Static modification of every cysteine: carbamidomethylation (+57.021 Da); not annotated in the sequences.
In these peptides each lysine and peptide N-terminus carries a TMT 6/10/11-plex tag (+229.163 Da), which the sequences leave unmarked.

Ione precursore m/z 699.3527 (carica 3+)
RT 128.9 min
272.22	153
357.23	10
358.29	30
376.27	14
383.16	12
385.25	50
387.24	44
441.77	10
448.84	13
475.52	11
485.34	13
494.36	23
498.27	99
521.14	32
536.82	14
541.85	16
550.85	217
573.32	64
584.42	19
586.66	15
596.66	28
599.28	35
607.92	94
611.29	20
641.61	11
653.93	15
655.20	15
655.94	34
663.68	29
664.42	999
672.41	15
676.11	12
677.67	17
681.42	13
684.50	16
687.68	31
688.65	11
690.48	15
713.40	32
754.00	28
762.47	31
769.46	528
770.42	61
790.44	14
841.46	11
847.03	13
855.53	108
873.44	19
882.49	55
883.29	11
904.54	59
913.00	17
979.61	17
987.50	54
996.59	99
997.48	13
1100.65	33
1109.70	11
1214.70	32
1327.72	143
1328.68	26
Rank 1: QPEECNLNLPVWDPR
Est. probability: 99%
Runners-up: n/a
Chemical formula: C89[13C]4H143N24[15N]O28S
Theoretical neutral mass: 2095.0360 Da
Mass error: +0.1 ppm
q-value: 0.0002
Source protein: Poly(A) polymerase alpha (PAPOLA, P51003)
Protein's organism: Homo sapiens
Stretches of unproven order: P2-E4, C5-N6, P10-V11, P14-R15
Labelled peaks:
664.42 → b9^2+
769.46 → y6
550.85 → b7^2+
272.22 → y2
1327.72 → b9
855.53 → b12^2+ or b5-H2O
996.59 → y8
607.92 → b8^2+
573.32 → y4
770.42 → y6 isotope
882.49 → y7
987.50 → b6
385.25 → y6^2+
387.24 → y3
1100.65 → b7
1214.70 → b8
713.40 → b4
762.47 → b11^2+
358.29 → b1
1328.68 → b9 isotope
494.36 → b6^2+
997.48 → y8 isotope
883.29 → y7 isotope
1109.70 → y9

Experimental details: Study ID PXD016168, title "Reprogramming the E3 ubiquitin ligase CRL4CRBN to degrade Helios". Source organism: Homo sapiens. Conditions of this sample: run type: fraction series; strain: Jurkat; material: cells; health: T-cell acute lymphoblastic leukemia cell line; time: 4 hours; tmt channels: vehicle (DMSO) x3, ALV1 1 µM, ALV2 1 µM; fraction: 23. Protein cleavage by trypsin. Peptides were fragmented with CID and the spectra were recorded on Orbitrap Fusion Lumos. Fragment masses are of low resolution, good to about 0.5 m/z.